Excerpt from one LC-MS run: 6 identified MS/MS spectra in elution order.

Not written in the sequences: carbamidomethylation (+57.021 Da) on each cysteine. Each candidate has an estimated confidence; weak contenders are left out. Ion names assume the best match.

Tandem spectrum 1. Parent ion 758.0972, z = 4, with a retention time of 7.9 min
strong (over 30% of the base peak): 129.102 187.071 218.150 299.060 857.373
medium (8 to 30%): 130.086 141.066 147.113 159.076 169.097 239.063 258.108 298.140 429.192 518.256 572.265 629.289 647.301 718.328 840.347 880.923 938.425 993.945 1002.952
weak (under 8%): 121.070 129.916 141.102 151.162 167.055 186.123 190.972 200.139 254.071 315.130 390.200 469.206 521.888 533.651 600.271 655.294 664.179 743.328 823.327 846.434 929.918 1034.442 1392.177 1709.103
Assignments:
147.113 → y1 +K
218.150 → y2 +A
390.200 → y4 +GD
518.256 → y6 +GA
647.301 → y7 +E
718.328 → y8 +A
846.434 → y9 +K
880.923 → y18++
938.425 → y19++ +N[+0.9840]
1002.952 → y20++ +E
187.071 → b2 +AD
258.108 → b3 +A
315.130 → b4 +G
572.265 → b6 +KE
629.289 → b7 +G
743.328 → b8 +N
857.373 → b9 +N
429.192 → b9++
129.102 → y1-H2O
130.086 → y1-NH3
200.139 → y2-H2O
929.918 → y19-NH3++
993.945 → y20-H2O++
840.347 → b9-NH3
469.206 → b10-NH3++
159.076 → a2
141.102 → internal-PA-CO
169.097 → internal-PA
186.123 → internal-GK
298.140 → internal-PAE
Hits: {"ADAGKEGNNPAEN[+0.9840]GDAKTDQAQKAEGAGDAK": "98%"}
Elemental formula: C120H193N39O53

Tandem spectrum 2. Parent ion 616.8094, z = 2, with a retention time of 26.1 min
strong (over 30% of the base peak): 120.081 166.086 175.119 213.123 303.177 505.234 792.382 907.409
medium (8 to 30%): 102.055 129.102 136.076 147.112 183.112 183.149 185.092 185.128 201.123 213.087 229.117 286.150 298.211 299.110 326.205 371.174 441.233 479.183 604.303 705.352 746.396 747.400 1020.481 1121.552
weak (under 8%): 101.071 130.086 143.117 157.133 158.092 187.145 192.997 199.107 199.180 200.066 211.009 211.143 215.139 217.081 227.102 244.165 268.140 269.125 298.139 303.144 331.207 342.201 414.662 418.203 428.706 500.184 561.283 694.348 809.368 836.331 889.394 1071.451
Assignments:
175.119 → y1 +R
303.177 → y2 +Q
418.203 → y3 +D
505.234 → y4 +S
604.303 → y5 +V
705.352 → y6 +T
792.382 → y7 +S
907.409 → y8 +D
213.123 → b2 +[+42.0106]-GI
326.205 → b3 +I
441.233 → b4 +D
158.092 → y1-NH3
286.150 → y2-NH3
889.394 → y8-H2O
185.128 → a2
298.211 → a3
183.112 → internal-TV-H2O
201.123 → internal-TV
229.117 → internal-ID
342.201 → internal-IID
101.071 → Imm-Q
Hits: {"[+42.0106]-GIIDSTVSDQR": "99%"}
Elemental formula: C50H85N15O21

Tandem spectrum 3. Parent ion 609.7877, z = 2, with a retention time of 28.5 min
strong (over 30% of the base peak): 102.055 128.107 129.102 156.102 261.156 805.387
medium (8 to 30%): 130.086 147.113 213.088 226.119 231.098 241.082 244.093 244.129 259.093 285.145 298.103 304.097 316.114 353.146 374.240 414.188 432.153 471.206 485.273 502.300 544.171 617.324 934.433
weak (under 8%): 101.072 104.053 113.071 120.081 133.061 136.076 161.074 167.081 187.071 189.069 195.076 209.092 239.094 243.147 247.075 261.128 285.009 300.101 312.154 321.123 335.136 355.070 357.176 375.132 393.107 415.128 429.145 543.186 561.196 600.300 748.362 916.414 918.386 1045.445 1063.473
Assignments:
147.113 → y1 +K
261.156 → y2 +N
374.240 → y3 +I
502.300 → y4 +Q
617.324 → y5 +D
748.362 → y6 +M
805.387 → y7 +G
934.433 → y8 +E
1063.473 → y9 +E
156.102 → b1 +[+42.0106]-I
285.145 → b2 +E
414.188 → b3 +E
471.206 → b4 +G
129.102 → y1-H2O
130.086 → y1-NH3
243.147 → y2-H2O
244.129 → y2-NH3
485.273 → y4-NH3
600.300 → y5-NH3
916.414 → y8-H2O
128.107 → a1
161.074 → internal-GM-CO
187.071 → internal-EG
189.069 → internal-GM
231.098 → internal-EE-CO
241.082 → internal-EE-H2O
244.093 → internal-DQ
247.075 → internal-MD
259.093 → internal-EE
298.103 → internal-EEG-H2O
304.097 → internal-GMD
316.114 → internal-EEG
357.176 → internal-DQI
375.132 → internal-MDQ
432.153 → internal-GMDQ
101.072 → Imm-Q
102.055 → Imm-E
104.053 → Imm-M
Hits: {"[+42.0106]-IEEGMDQINK": "99%"}
Elemental formula: C50H83N13O20S

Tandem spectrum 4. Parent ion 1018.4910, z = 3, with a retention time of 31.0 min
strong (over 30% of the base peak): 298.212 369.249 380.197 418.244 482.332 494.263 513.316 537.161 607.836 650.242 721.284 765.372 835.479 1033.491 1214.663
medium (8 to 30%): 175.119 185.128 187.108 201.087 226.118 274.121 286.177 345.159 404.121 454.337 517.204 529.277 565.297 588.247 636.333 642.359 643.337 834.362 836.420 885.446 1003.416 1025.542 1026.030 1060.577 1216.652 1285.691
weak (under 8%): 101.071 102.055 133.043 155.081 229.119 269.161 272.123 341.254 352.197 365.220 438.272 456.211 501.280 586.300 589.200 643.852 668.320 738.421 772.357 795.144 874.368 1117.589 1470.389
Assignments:
175.119 → y1 +R
513.316 → y4 +PLQ
738.421 → y6 +PQ
835.479 → y7 +P
418.244 → y7++
1060.577 → y9 +PQ
1214.663 → y11 +PG
607.836 → y11++
1285.691 → y12 +A
1025.542 → y20++
187.108 → b2 +SV
286.177 → b3 +V
874.368 → b8
1003.416 → b9 +E
226.118 → internal-APG
272.123 → internal-EAA
365.220 → internal-PPGL
494.263 → internal-PPGLE
565.297 → internal-PPGLEA
101.071 → Imm-Q
102.055 → Imm-E
Hits: {"SVVESDQEEPPGLEAAEAPGPQPPQPLQR isolated at M+1": "85%"}
Elemental formula: C131H206N36O48

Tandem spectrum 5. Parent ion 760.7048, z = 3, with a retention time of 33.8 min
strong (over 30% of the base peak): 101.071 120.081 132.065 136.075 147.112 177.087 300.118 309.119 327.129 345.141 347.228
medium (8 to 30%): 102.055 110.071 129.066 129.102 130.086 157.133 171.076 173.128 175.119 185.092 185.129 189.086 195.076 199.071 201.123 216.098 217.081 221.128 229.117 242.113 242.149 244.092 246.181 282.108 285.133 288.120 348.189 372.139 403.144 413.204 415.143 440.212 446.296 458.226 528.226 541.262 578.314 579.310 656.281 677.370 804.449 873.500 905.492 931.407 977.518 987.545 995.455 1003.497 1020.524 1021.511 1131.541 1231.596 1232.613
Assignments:
147.112 → y1 +K
246.181 → y2 +V
347.228 → y3 +T
446.296 → y4 +V
804.449 → y7 +SN[+0.9840]R
905.492 → y8 +T
1020.524 → y9 +D
217.081 → b2 +ES
345.141 → b3 +Q
458.226 → b4 +L
129.102 → y1-H2O
130.086 → y1-NH3
1003.497 → y9-NH3
199.071 → b2-H2O
327.129 → b3-H2O
440.212 → b4-H2O
102.055 → a1
189.086 → a2
282.108 → internal-DPS-H2O
300.118 → internal-DPS
413.204 → internal-PSDL
415.143 → internal-DPSD
541.262 → internal-PSDLQ
101.071 → Imm-Q
120.081 → Imm-F
Hits: {"ESQLFDPSDLQDTSN[+0.9840]RVTVK": "85%", "ESQLFDPSDLQDTSNR[+0.9840]VTVK": "10%"}
The peaks do not settle the modification site.
Elemental formula: C96H154N26O38

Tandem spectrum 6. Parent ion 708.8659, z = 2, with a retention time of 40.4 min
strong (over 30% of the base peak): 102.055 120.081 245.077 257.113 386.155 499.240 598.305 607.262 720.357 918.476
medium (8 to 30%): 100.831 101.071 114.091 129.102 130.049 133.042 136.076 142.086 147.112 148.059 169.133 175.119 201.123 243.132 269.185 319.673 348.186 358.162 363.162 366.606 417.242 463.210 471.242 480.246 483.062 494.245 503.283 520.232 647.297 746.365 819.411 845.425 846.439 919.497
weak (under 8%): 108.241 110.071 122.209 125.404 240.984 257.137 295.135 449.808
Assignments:
147.112 → y1 +K
348.186 → y3 +NS
463.210 → y4 +D
520.232 → y5 +G
607.262 → y6 +S
720.357 → y7 +L
819.411 → y8 +V
918.476 → y9 +V
142.086 → b1 +[+42.0106]-V
257.113 → b2 +D
386.155 → b3 +E
499.240 → b4 +I
598.305 → b5 +V
129.102 → y1-H2O
295.135 → y6-H2O++
114.091 → a1
358.162 → a3
471.242 → a4
201.123 → internal-LS
243.132 → internal-EI
245.077 → internal-DE
102.055 → Imm-E
Hits: {"[+42.0106]-VDEIVVLSGDNSK": "99%"}
Elemental formula: C60H101N15O24

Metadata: The origin of the sample is Homo sapiens. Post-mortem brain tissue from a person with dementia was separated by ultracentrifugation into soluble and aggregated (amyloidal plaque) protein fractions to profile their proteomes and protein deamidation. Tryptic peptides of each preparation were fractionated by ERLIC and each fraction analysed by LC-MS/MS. The digestion used trypsin. Dissociation method: HCD.